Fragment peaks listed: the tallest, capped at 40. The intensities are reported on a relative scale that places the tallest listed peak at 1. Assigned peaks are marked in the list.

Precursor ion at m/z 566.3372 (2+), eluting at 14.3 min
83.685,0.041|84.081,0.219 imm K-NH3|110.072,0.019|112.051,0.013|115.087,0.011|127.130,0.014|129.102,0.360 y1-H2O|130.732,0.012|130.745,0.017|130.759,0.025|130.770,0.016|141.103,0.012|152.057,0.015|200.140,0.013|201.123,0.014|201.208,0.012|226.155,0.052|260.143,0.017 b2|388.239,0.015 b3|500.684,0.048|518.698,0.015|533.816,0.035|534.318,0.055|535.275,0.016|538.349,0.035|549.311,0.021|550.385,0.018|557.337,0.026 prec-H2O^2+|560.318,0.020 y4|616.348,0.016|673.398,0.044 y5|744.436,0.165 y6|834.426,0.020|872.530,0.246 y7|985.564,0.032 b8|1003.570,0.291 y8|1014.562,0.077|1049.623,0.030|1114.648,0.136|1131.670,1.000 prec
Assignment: KMKAIQREK (confident, 99%)
Precursor mass error: +0.4 ppm | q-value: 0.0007 | Protein match: Epithelial-stromal interaction protein 1 (EPSTI1, Q96J88) | Residues: 155-163 | Order not fixed by the main ion series: Q6-E8

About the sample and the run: Taxon: Homo sapiens. Conditions of this sample: material: lung tumor tissue; clinical group: non-small cell lung carcinoma; extract: MHC class I immunoprecipitation (W6/32), eluted peptides. These peptides were analyzed without prior protease digestion. Spectra were acquired on orbitrap.